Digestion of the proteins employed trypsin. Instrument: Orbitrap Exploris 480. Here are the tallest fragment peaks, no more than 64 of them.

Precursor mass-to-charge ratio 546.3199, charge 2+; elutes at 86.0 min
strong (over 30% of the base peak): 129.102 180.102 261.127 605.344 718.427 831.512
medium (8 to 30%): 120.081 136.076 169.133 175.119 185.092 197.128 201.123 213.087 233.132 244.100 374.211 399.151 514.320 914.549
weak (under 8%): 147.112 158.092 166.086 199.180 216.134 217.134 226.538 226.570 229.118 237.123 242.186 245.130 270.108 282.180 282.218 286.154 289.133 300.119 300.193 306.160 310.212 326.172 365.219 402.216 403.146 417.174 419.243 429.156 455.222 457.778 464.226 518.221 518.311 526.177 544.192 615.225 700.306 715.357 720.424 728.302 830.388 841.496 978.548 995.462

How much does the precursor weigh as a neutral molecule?
A neutral mass of 1090.625 Da follows from (m/z − 1.00728) × 2.

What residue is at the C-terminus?
Arginine, i.e. R.

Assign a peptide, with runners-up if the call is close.
* LM(+15.99)LISVLMR | 99%

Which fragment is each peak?
y1-NH3 at 158.09 | y1 at 175.12 | b2-CH4SO at 197.13 | internal IS at 201.12 | a2 at 233.13 | internal LM at 245.13 | b2 at 261.13 | internal ISV-H2O at 282.18 | y2-NH3 at 289.13 | internal ISV at 300.19 | y2 at 306.16 | b3-CH4SO at 310.21 | b3 at 374.21 | y3-NH3 at 402.22 | y3 at 419.24 | precursor-CH4SO++ at 514.32 | y4 at 518.31 | y5 at 605.34 | y6 at 718.43 | y7 at 831.51 | y8-CH4SO at 914.55 | y8 at 978.55

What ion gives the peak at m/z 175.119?
m/z 175.119 is assigned as y1, that is, the last residue (R), charge 1+.

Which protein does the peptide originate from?
ABC-type multidrug transport system, ATPase component (Ferpe_0801, H9UBM4), residues 144 to 152.